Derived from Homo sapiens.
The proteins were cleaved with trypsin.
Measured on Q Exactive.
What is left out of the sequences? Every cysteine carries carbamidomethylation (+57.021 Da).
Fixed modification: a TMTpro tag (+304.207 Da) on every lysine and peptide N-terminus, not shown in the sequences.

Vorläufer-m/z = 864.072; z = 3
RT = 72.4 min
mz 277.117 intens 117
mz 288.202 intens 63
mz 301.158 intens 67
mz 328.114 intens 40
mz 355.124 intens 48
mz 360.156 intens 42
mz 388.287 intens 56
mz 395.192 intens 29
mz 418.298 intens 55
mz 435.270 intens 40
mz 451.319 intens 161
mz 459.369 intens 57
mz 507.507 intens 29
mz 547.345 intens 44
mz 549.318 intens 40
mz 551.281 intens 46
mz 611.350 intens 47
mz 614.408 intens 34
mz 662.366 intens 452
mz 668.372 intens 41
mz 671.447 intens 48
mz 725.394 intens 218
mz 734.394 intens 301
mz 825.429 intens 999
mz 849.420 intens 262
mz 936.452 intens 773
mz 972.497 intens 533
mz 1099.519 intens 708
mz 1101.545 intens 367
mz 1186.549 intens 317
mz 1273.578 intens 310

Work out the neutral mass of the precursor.
A neutral mass of 2589.194 Da follows from (m/z − 1.00728) × 3.

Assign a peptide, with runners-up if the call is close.
LEDYFETDSSYSDANNFIR
ID confidence: confident
Competing matches: none in contention

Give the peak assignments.
* 277.117 = internal FE
* 288.202 = y2
* 418.298 = b1
* 435.270 = y3
* 547.345 = b2
* 549.318 = y4
* 662.366 = b3
* 734.394 = y6
* 825.429 = b4
* 849.420 = y7
* 936.452 = y8
* 972.497 = b5
* 1099.519 = y9
* 1101.545 = b6
* 1186.549 = y10
* 1273.578 = y11

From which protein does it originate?
Tyrosine-protein kinase FRK (FRK, P42685), residues 487 to 505.

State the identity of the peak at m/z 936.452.
At m/z 936.452 the ion is y8, which denotes the last 8 residues (SDANNFIR), charge 1+.

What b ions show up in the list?
b1, b2, b3, b4, b5 and b6.

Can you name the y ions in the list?
y2, y3, y4, y6, y7, y8, y9, y10 and y11.